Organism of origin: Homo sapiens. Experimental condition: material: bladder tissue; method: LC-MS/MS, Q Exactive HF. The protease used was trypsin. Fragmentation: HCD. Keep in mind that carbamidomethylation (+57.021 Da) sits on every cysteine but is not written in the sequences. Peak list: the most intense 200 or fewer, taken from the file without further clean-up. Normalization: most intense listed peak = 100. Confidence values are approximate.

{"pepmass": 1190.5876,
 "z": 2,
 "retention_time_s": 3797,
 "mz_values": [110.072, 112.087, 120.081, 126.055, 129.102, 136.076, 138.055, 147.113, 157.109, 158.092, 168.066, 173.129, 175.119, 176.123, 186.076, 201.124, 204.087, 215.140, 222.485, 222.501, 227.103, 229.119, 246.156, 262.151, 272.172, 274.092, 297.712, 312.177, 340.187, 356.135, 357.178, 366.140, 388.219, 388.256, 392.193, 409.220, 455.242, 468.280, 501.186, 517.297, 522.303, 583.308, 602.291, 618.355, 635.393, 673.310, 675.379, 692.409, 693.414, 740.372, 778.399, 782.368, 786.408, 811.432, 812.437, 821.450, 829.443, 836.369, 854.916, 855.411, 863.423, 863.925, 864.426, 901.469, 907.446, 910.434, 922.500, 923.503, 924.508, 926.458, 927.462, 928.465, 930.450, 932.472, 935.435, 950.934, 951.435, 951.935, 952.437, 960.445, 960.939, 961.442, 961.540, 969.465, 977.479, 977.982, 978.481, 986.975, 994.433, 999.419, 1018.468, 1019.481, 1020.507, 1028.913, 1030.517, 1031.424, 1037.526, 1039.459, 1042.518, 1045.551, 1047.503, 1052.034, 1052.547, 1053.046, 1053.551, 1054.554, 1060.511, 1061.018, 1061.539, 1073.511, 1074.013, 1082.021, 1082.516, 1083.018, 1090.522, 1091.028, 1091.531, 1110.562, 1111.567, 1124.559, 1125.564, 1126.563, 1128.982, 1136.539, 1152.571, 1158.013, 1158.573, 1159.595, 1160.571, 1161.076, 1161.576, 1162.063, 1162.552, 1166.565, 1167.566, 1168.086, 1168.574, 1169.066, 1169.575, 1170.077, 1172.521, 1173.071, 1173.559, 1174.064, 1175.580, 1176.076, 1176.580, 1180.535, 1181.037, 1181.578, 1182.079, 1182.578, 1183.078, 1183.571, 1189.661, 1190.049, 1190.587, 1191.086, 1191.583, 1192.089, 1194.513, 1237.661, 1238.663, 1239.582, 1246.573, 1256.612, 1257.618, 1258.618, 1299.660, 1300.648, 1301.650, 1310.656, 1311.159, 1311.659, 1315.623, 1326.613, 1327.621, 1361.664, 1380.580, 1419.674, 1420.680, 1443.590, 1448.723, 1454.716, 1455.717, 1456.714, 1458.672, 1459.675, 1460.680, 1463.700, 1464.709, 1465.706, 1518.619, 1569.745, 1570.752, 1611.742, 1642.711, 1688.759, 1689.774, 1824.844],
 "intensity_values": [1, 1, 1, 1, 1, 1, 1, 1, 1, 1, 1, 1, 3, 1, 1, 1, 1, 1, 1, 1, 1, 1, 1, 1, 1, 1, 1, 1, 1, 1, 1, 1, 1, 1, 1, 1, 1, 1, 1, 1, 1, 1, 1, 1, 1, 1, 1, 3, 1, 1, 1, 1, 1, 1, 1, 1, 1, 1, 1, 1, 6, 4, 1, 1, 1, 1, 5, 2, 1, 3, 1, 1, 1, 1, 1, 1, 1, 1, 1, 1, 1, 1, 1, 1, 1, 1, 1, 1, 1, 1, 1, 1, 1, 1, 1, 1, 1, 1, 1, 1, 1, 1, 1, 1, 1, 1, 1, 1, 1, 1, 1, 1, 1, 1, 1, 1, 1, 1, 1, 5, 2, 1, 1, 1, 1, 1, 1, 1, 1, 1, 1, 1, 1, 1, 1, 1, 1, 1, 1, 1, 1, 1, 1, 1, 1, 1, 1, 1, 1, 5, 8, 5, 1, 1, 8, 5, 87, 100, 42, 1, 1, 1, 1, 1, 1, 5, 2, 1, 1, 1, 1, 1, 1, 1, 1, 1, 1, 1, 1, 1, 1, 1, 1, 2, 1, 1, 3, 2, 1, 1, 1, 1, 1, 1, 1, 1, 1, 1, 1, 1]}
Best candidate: SLPELDRDKSDSDTEGLLFSR (0.99)
Precursor error: +2.2 ppm
Explained intensity: 86%
Bonds covered: 17 of 20
Protein: Band 4.1-like protein 1 (EPB41L1, Q9H4G0)
Residues: 639-659
Taxon: Homo sapiens
Neutral mass: 2379.161 Da
Explained peaks: 112.087 (R-NH3 immonium), 120.081 (F immonium), 157.109 (y1-H2O), 158.092 (y1-NH3), 173.129 (a2), 175.119 (y1), 176.123 (y1+i), 201.124 (b2), 227.103 (int(PE)), 229.119 (int(LD)), 262.151 (y2), 340.187 (int(LPE)), 392.193 (y3-NH3), 409.220 (y3), 522.303 (y4), 635.393 (y5), 675.379 (y6-NH3), 692.409 (y6), 693.414 (y6+i), 811.432 (b7), 812.437 (b7+i), 821.450 (y7), 836.369 (b15-NH3^2), 854.916 (y15-NH3^2), 855.411 (y15-NH3^2+i), 863.423 (y15^2), 863.925 (y15^2+i), 864.426 (y15^2+2i), 922.500 (y8), 923.503 (y8+i), 924.508 (y8+2i), 926.458 (b8), 927.462 (b8+i), 928.465 (b8+2i), 977.479 (y17^2), 977.982 (y17^2+i), 978.481 (y17^2+2i), 1020.507 (y9-NH3), 1037.526 (y9), 1054.554 (b9), 1082.021 (y19-NH3^2), 1082.516 (y19-NH3^2+i), 1083.018 (y19-NH3^2+2i), 1090.522 (y19^2), 1091.028 (y19^2+i), 1091.531 (y19^2+2i), 1124.559 (y10), 1125.564 (y10+i), 1126.563 (y10+2i), 1181.578 (prec-H2O^2), 1182.079 (prec-NH3^2), 1182.578 (prec-NH3^2+i), 1183.078 (prec-NH3^2+2i), 1183.571 (prec-NH3^2+3i), 1190.587 (prec^2), 1191.086 (prec^2+i), 1191.583 (prec^2+2i), 1192.089 (prec^2+3i), 1239.582 (y11), 1256.612 (b11), 1257.618 (b11+i), 1258.618 (b11+2i), 1326.613 (y12), 1327.621 (y12+i), 1454.716 (y13), 1455.717 (y13+i), 1456.714 (y13+2i), 1458.672 (b13), 1459.675 (b13+i), 1460.680 (b13+2i), 1569.745 (y14), 1570.752 (y14+i), 1688.759 (b15), 1689.774 (b15+i)